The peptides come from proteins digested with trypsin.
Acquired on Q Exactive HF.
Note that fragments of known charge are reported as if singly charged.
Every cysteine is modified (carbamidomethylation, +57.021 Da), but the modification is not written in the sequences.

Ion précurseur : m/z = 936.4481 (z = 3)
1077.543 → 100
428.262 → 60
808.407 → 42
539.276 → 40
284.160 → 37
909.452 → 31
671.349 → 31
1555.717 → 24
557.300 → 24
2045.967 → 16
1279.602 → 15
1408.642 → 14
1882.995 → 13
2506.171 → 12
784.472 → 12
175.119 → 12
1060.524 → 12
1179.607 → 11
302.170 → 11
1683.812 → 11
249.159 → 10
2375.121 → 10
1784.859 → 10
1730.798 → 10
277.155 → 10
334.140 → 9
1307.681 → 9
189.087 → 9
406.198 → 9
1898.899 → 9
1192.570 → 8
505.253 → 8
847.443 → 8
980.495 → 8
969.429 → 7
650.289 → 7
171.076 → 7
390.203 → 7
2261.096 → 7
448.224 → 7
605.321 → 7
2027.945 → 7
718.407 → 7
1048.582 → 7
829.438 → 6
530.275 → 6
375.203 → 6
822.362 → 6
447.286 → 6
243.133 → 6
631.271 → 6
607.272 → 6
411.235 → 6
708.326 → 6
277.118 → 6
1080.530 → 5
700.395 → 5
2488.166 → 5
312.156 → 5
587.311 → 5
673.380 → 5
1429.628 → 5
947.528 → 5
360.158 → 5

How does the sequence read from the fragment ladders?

With a charge of 3+, the precursor at m/z 936.4481 amounts to 2806.322 Da as a neutral molecule.

y series | from C-terminus | start H2O + H+ (19.018):
y1 175.119: +156.101 = R
y 428.262: +253.143 = a gap that could be P + R
y 557.300: +129.038 = E
y 671.349: +114.049 = N
y 808.407: +137.058 = H
y 980.495: +172.088 = a gap that could be A + T
y 1077.543: +97.048 = P
y 1192.570: +115.027 = D
y 1279.602: +87.032 = S
y 1408.642: +129.040 = E
y 1555.717: +147.075 = F
y 1683.812: +128.095 = K
y 1784.859: +101.047 = T
y 2045.967: +261.108 = a gap that could be F + N
y 2375.121: +329.154 = a gap, left open
y 2506.171: +131.050 = M
Delta (MH+ - last y): 301.16 = a gap, left open

b series (read from the N-terminus; start 1.007, a proton):
b2 189.087: +188.080 = a gap that could be G + M, or S + T
b3 302.170: +113.083 = L/I
b 1730.798: +1428.628 = a gap, left open
b 1898.899: +168.101 = a gap that could be A + P

Joining the ladders at b 1898.899 and y 980.495: 71.06 = A
Joining the ladders at b 1898.899 and y 808.407: 101.03 = T

Combined: (188.080 Da)LM(329.154 Da)(261.108 Da)TKFESDPATHNE(253.143 Da)R. These steps give only the mass of each gap. I and L are not distinguished.

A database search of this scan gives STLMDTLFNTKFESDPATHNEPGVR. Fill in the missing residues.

ST accounts for the 188.080 gap (calc. 188.080).
DTL accounts for the 329.154 gap (calc. 329.159).
FN accounts for the 261.108 gap (calc. 261.111).
PGV accounts for the 253.143 gap (calc. 253.143).
The whole peptide comes to 2806.323 Da, against 2806.322 measured.

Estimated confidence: high
Ion assignments: y1 175.119 | y4 428.262 | y5 557.300 | y6 671.349 | y7 808.407 | y9 980.495 | y10 1077.543 | y10²⁺ 539.276 | y11 1192.570 | y12 1279.602 | y13 1408.642 | y14 1555.717 | y15 1683.812 | y16 1784.859 | y18 2045.967 | y21 2375.121 | y22 2506.171 | b2 189.087 | b3 302.170 | b15 1730.798 | b17 1898.899 | y4-NH3 411.235 | y10-NH3 1060.524 | y10-H2O²⁺ 530.275 | y18-H2O 2027.945 | y22-H2O 2488.166 | b2-H2O 171.076 | b3-H2O 284.160 | b6-H2O 631.271 | int FE 277.118 | int LMD 360.158 | int LFN 375.203 | int PATHNE 650.289